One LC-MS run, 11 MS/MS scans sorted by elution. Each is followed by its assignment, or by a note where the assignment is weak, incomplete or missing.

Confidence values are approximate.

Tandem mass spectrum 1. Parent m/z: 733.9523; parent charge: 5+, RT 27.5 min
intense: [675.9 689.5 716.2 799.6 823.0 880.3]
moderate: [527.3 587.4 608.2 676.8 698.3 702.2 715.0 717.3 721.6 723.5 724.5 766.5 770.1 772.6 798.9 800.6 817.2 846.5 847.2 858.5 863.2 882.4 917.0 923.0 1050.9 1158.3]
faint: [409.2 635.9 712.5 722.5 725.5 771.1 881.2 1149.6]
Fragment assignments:
* 409.2 = y3 +PHR
* 675.9 = y13^2
* 608.2 = y18^3
* 689.5 = y20^3 +DE
* 823.0 = y24^3
* 846.5 = y25^3 +A
* 880.3 = y26^3 +T
* 527.3 = b5
* 635.9 = b12^2
* 1050.9 = b20^2
* 1158.3 = b22^2 +SQ
* 772.6 = b22^3
* 882.4 = b8-NH3
Potential peptides:
  AKEVVENEQTAASELDEGKASQPGPTAESQSSPHR selected as M+1	0.85
  other	0.15
Backbone bonds with an ion: 10 of 34
Taxon: Rattus norvegicus
Residues whose order the peaks leave open: A1-V5, E6-Q9, S13-L15, D16-E17, G18-A20, S21-Q22, P23-S32, P33-R35

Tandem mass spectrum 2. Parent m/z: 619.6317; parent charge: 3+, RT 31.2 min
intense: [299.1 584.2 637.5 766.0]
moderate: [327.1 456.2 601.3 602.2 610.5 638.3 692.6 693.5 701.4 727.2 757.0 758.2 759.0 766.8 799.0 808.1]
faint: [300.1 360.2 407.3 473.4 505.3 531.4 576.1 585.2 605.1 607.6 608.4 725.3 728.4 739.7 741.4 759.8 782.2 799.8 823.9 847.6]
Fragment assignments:
* 531.4 = y9^2
* 637.5 = y11^2 +PD
* 701.4 = y12^2 +Q
* 766.0 = y13^2 +E
* 847.6 = y14^2 +Y
* 327.1 = b2 +YY
* 584.2 = b4 +EQ
* 757.0 = y13-H2O^2
* 299.1 = a2
* 456.2 = b3 or b7^2
* 585.2 = b4 M+1
Potential peptides:
  YYEQPDN(deam)GVLNYPKR	0.75
  YYEQPDNGVLN(deam)YPKR	0.05
  other	0.20
Positional isomers that this scan does not fully resolve.
Taxon: Rattus norvegicus

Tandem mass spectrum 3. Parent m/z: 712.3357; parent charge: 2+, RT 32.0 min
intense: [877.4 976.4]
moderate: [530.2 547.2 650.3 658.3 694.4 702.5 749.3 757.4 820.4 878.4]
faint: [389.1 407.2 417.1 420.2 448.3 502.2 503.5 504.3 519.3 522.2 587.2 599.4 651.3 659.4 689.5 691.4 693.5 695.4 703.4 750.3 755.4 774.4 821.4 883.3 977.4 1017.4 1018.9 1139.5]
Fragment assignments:
* 407.2 = y3 +CER
* 522.2 = y4 +D
* 650.3 = y5 +Q
* 749.3 = y6 +V
* 820.4 = y7 +A
* 877.4 = y8 +G
* 976.4 = y9 +V
* 1139.5 = y10 +Y
* 448.3 = b4
* 547.2 = b5 +V
* 774.4 = b8 +GAV
* 1017.4 = b10 +QD
* 389.1 = y3-H2O
* 530.2 = b5-NH3
* 587.2 = b6-NH3
* 658.3 = b7-NH3
* 757.4 = b8-NH3
* 420.2 = a4
* 519.3 = a5
* 651.3 = y5 M+1
* 659.4 = b7-NH3 M+1
* 750.3 = y6 M+1
* 821.4 = y7 M+1
* 878.4 = y8 M+1
* 977.4 = y9 M+1
Potential peptides:
  LGNYVGAVQDCER	0.99
Backbone bonds with an ion: 8 of 12
Taxon: Rattus norvegicus
Residues whose order the peaks leave open: L1-N3, C11-R13

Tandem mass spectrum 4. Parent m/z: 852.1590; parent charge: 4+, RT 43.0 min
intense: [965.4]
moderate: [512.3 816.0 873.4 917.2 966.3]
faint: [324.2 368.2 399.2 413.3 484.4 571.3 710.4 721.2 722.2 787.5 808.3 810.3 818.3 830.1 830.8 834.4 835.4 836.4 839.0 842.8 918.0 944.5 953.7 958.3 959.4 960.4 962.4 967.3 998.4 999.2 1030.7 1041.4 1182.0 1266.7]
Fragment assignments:
* 571.3 = y5
* 835.4 = y14^2
* 917.2 = y15^2 +Y
* 816.0 = y21^3
* 1266.7 = y22^2 +S
* 965.4 = y25^3 +PTY
* 413.3 = b4
* 512.3 = b5 +V
* 710.4 = b7 +PT
* 873.4 = b8 +Y
Potential peptides:
  LGIEVPTYSPNSSQVYNDIC(cam)ERPVDSTHAR selected as M+1	0.80
  LGIEVPTYSPN(deam)SSQVYNDIC(cam)ERPVDSTHAR	0.05
The 1 Da shift has two readings: isotope or deamidation.
Taxon: Rattus norvegicus

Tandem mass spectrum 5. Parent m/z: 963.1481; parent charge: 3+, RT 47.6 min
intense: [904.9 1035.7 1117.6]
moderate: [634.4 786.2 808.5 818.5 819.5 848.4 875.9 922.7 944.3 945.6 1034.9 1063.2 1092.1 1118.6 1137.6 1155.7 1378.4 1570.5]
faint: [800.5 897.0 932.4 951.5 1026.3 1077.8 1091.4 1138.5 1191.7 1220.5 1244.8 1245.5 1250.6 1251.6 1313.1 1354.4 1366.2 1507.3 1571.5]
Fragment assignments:
* 634.4 = y6
* 848.4 = y8 +TI
* 1137.6 = y10 +C(cam)E
* 1250.6 = y11 +I
* 922.7 = y16^2
* 1034.9 = y18^2 +PQ
* 1091.4 = y19^2 +I
* 1155.7 = y20^2 +K
* 1220.5 = y21^2 +E
* 1313.1 = y23^2 +GE
* 818.5 = b7
* 800.5 = b7-H2O
* 875.9 = y23^3 or b15^2
* 819.5 = b7 M+1
* 1138.5 = y10 M+1
* 1251.6 = y11 M+1
Potential peptides:
  NFGEEKIPQSHIQQIC(cam)ETILTSGEK selected as M+1	0.85
  other	0.15
Backbone bonds with an ion: 10 of 24
Taxon: Rattus norvegicus
Residues whose order the peaks leave open: N1-F2, G3-E4, P8-Q9, S10-Q14, C16-E17, T18-I19, L20-K25

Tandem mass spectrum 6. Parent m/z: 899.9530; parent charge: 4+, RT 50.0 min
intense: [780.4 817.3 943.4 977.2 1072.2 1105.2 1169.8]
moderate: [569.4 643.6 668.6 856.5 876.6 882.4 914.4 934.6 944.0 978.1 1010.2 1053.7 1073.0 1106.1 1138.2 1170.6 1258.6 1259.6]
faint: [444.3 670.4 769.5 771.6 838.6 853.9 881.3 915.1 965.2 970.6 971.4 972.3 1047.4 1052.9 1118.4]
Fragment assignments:
* 444.3 = y4
* 771.6 = y7 +ITI
* 934.6 = y8 +Y
* 643.6 = y11^2 +THL
* 876.6 = y15^2
* 1073.0 = y18^2 +QTY
* 1169.8 = y20^2 +PP
* 780.4 = y20^3
* 943.4 = y25^3
* 977.2 = y26^3 +T
* 1010.2 = y27^3 +V
* 1052.9 = y28^3 +E
* 1072.2 = y29^3 +G
* 1105.2 = y30^3 +V
* 1138.2 = y31^3 +V
* 569.4 = b6
* 668.6 = b7 +V
* 769.5 = b8 +T
* 856.5 = b9 +S
* 970.6 = b11 +GG
* 1258.6 = b13 +C(cam)Q
* 838.6 = b9-H2O
* 1259.6 = b13 M+1
Potential peptides:
  ALVVGEVTSGGC(cam)QPPQTYHVDDTHLYITIPTAR selected as M+1	0.98
Backbone bonds with an ion: 16 of 32
Taxon: Rattus norvegicus
Residues whose order the peaks leave open: A1-L2, C12-Q13, Q16-Y18, H19-D22, T23-L25, I27-I29, P30-R33

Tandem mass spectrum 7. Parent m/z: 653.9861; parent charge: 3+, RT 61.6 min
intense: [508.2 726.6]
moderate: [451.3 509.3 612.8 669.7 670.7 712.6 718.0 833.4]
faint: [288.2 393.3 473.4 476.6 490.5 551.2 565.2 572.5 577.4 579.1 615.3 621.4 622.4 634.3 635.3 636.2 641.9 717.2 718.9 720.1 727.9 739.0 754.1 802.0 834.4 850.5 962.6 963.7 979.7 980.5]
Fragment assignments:
* 288.2 = y2 +LR
* 451.3 = y3 +Y
* 508.2 = y4 +G
* 621.4 = y5 +I
* 850.5 = y7 +DN
* 490.5 = y8^2 +E
* 833.4 = b7
* 980.5 = b8 +F
* 612.8 = b10^2 +ED
* 669.7 = b11^2 +N
* 726.6 = b12^2 +I
* 509.3 = y4 M+1
* 834.4 = b7 M+1
Potential peptides:
  FSFHTNVFEDNIGYLR selected as M+1	0.99
Backbone bonds with an ion: 8 of 15
Taxon: Rattus norvegicus
Residues whose order the peaks leave open: F1-V7, L15-R16

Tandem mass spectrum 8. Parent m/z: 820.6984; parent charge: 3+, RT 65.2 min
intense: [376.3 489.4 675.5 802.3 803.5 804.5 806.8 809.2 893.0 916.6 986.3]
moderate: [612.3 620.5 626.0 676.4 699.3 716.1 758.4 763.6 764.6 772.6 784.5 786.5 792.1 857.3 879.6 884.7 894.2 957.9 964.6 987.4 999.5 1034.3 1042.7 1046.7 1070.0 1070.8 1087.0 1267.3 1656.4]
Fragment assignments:
* 376.3 = y3 +SNR
* 489.4 = y4 +I
* 675.5 = y5 +W
* 803.5 = y6 +Q
* 916.6 = y7 +I
* 1070.0 = y17^2
* 772.6 = b12^2
* 893.0 = b14^2 +IQ
* 986.3 = b15^2 +W
* 1042.7 = b16^2 +I
* 786.5 = y6-NH3
* 763.6 = b12-H2O^2
* 676.4 = y5 M+1
* 804.5 = y6 M+1
Potential peptides:
  C(cam)C(cam)GNNGFRDWFEIQWISNR selected as M+1	0.90
Backbone bonds with an ion: 6 of 18
Taxon: Rattus norvegicus
Residues whose order the peaks leave open: G3-E12, S17-R19

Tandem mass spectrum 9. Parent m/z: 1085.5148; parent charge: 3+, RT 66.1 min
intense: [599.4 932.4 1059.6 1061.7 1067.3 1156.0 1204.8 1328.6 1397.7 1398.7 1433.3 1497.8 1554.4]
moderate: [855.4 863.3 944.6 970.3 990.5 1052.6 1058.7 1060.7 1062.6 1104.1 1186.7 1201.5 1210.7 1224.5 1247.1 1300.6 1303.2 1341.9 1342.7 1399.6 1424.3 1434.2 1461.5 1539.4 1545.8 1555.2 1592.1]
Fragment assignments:
* 599.4 = y5
* 944.6 = y8 +GC(cam)Q
* 1059.6 = y9 +N(deam)
* 1300.6 = y11 +QL
* 990.5 = b9
* 1224.5 = b11 +SF
* 863.3 = b16^2
* 1156.0 = b21^2
* 1328.6 = b24^2 +GC(cam)Q
* 1545.8 = b28-H2O^2
* 1060.7 = y9 M+1
Potential peptides:
  HGFETGDFVSFSEVQGMVQLN(deam)GC(cam)QPIEIK	0.70
  HGFETGDFVSFSEVQGMVQLNGC(cam)QPIEIK selected as M+1	0.15
  other	0.15
The 1 Da shift has two readings: isotope or deamidation.
Taxon: Rattus norvegicus

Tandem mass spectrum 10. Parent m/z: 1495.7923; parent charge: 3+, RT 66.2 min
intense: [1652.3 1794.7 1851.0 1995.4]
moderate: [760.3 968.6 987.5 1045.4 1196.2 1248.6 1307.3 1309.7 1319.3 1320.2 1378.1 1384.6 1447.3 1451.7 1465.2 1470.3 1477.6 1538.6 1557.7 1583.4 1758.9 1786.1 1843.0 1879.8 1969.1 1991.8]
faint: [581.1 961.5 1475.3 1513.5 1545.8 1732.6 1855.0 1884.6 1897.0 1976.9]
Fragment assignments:
* 760.3 = y7
* 987.5 = y9 +VQ
* 1378.1 = y24^2
* 1465.2 = y26^2 +SS
* 1652.3 = y29^2 +VLY
* 1758.9 = y31^2 +NV
* 1794.7 = y32^2 +A
* 1851.0 = y33^2 +I
* 968.6 = b9
* 1248.6 = b22^2
* 1320.2 = y23^2 or y35^3
Potential peptides:
  IKVSVEQIANVVLYSSDYYVKPVASEETQEKVQPNSTLTK selected as M+1	0.90
Backbone bonds with an ion: 9 of 39
Residues whose order the peaks leave open: I1-Q7, N10-V11, V12-Y14, D17-P22, V23-K31, V32-Q33, P34-K40

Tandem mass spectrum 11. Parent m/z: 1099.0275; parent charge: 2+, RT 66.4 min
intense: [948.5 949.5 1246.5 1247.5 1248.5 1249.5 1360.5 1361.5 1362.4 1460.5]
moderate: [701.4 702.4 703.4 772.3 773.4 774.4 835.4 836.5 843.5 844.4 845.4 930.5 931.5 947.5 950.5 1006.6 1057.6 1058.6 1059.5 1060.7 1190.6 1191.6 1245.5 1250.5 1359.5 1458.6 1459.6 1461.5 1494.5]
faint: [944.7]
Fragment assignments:
* 1362.4 = y13
* 1059.5 = b11-H2O
* 1006.6 = y9 or b10
* 1190.6 = y11 or b12
* 1060.7 = b11-H2O M+1
Potential peptides:
  ELGGESNFGDALLDAGESMKR selected as M+1	0.35
  ELGGESN(deam)FGDALLDAGESMKR	0.10
  other	0.55
The 1 Da shift has two readings: isotope or deamidation.

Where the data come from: The sample was taken from Rattus norvegicus. Retina proteins trypsin-digested, C18 cleanup; nanoLC (bioZen Peptide XB-C18, 15 cm, 100 min gradient) on LTQ Orbitrap Velos Pro, data-dependent acquisition, Orbitrap MS1 at 60,000, ion-trap CID MS/MS; label-free spectral counting. The sample: strain: Brown Norway; material: retina. Protein digestion was performed with trypsin. Spectra were acquired on LTQ Orbitrap Velos. MS2 resolution: low (0.5 m/z tolerance).